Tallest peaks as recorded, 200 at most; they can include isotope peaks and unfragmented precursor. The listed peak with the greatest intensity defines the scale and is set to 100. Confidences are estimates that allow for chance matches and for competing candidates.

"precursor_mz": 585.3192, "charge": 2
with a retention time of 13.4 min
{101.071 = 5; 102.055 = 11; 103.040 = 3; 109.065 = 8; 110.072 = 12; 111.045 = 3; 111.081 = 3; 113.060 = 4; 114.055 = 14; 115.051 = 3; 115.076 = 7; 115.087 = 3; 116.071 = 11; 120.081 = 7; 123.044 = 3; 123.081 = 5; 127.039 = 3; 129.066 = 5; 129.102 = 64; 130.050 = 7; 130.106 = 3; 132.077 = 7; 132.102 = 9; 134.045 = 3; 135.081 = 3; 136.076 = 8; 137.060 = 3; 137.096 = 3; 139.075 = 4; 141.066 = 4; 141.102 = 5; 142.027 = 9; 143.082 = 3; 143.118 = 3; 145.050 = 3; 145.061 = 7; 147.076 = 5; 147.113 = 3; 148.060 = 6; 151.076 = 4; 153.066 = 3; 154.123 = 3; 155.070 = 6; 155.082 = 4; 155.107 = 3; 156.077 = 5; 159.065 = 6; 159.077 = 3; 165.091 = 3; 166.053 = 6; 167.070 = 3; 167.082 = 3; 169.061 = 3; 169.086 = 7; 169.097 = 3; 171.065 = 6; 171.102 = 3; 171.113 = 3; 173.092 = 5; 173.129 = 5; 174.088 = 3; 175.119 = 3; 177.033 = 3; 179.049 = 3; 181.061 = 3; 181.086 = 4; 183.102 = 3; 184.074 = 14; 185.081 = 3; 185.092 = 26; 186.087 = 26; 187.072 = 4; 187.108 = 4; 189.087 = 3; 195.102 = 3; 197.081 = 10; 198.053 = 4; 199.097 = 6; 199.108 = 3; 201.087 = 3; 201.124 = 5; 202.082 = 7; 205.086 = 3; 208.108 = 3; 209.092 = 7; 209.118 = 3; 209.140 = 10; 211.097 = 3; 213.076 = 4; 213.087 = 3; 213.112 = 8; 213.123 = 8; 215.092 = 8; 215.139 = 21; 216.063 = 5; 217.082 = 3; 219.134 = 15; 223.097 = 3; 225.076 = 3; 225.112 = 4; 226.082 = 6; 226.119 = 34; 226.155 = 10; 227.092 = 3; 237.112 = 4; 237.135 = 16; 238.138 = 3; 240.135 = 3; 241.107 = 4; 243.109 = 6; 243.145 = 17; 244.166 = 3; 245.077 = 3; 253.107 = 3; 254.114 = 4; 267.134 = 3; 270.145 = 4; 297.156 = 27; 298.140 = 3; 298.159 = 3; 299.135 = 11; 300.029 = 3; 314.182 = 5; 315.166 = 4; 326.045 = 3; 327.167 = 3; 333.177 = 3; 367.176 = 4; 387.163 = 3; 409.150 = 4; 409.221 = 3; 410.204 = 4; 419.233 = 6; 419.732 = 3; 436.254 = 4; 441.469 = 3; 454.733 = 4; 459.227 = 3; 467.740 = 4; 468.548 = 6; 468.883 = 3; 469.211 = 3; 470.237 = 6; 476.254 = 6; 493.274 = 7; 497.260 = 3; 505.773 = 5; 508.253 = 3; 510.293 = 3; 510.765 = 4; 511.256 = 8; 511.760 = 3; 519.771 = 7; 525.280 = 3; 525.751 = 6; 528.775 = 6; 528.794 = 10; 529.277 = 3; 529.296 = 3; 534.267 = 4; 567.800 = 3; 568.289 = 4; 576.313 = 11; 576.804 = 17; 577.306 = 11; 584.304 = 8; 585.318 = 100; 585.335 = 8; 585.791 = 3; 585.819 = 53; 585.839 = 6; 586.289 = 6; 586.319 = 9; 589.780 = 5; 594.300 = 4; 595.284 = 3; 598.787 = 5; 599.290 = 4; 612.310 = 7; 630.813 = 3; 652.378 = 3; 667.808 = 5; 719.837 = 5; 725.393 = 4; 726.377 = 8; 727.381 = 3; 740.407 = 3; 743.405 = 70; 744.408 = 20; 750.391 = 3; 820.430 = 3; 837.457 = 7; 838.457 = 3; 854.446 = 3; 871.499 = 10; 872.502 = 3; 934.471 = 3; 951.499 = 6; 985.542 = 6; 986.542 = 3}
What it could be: {"[Acetyl]-AANKPKGQNSL": "firm, 99%"}
Formula: C49H84N16O17
Theoretical neutral mass: 1168.6200 Da
Explained intensity: 39%
Bond coverage: 8 of 10
Source protein: Ras-related protein Ral-A (Rala, P63321)
Protein positions: 2-12
Protein's organism: Mus musculus
Precursor neutral mass: 1168.624 Da
Residues whose order the peaks leave open: P5-K6, G7-Q8
Assigned peaks:
mz,ion
585.318,p 2+
743.405,y(7)
585.819,p 2+ 13C
185.092,b(2)
744.408,y(7) 13C
576.804,p-NH3 2+
219.134,y(2)
114.055,b(1)
577.306,p-NH3 2+ 13C
576.313,p-H2O 2+
299.135,b(3)
871.499,y(8)
528.794,y(10) 2+
586.319,p 2+ 13C2
132.102,y(1)
726.377,y(7)-NH3
511.256,b(10)-NH3 2+
519.771,b(10) 2+
837.457,b(8)
612.310,int(PKGQNS)
493.274,y(9) 2+
985.542,y(9)
476.254,b(9) 2+
951.499,b(9)
419.233,b(8) 2+
101.071,imm Q
314.182,int(ANK)
201.124,y(2)-H2O
410.204,b(4)-NH3
725.393,y(7)-H2O
467.740,b(9)-NH3 2+
315.166,y(3)-H2O
510.765,b(10)-H2O 2+
436.254,y(8) 2+
838.457,b(8) 13C
529.296,y(10) 2+ 13C
333.177,y(3)
387.163,int(GQNS)
872.502,y(8) 13C
727.381,y(7)-NH3 13C
934.471,b(9)-NH3
409.221,b(4)-H2O
525.280,int(PKGQN)
167.082,b(2)-H2O
652.378,b(6)
511.760,b(10)-NH3 2+ 13C
419.732,b(8) 2+ 13C
820.430,b(8)-NH3
986.542,y(9) 13C

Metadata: Sampled organism(s): Mus musculus. Sample details: material: brain; strain: C57BL/KS; genotype: Lepr db/+; health: lean control; time: age 15 weeks. The peptides under study were measured in the absence of a protease digestion step. Ions fragmented via HCD.